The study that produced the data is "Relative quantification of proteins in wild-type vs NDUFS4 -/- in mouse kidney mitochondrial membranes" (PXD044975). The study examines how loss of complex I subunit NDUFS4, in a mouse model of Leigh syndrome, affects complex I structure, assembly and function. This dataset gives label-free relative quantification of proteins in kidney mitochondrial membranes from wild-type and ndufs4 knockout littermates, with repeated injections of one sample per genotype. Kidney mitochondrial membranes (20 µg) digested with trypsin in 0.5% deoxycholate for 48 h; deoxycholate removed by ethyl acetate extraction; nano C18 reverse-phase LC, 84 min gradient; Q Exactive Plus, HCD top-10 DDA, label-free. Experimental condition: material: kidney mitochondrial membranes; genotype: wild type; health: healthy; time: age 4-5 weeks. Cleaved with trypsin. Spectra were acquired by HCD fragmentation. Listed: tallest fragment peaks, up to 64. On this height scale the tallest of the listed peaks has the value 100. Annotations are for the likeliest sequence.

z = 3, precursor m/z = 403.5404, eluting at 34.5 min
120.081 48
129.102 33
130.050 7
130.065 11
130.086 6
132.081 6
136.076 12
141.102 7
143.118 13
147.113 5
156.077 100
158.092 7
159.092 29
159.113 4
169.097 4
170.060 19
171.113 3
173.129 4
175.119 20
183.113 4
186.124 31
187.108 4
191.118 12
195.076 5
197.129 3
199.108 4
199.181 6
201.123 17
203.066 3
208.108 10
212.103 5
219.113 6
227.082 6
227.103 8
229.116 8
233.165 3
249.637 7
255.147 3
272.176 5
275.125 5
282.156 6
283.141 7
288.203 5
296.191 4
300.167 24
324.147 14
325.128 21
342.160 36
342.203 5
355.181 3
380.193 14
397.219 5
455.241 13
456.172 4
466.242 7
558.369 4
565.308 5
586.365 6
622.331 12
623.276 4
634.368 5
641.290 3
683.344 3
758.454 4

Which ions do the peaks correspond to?
156.08 is y1; 342.16 is y2; 455.24 is y3; 186.12 is b2; 300.17 is b3; 397.22 is b4; 641.29 is b6; 324.15 is y2-H2O; 169.10 is b2-NH3; 282.16 is b3-H2O; 283.14 is b3-NH3; 380.19 is b4-NH3; 623.28 is b6-H2O; 272.18 is a3; 342.20 is internal DLI; 456.17 is internal NPED; 159.09 is W immonium

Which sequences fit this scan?
GKNPEDLIWH
Estimated probability: 99%
Not ruled out: none found

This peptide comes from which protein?
Methylmalonyl-CoA mutase, mitochondrial (Mmut, P16332), residues 51 to 60.

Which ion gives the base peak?
m/z 156.077 is identified as y1, representing the last residue (H), charge 1+.

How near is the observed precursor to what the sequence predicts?
The expected m/z is 403.5401, making the error +0.7 ppm.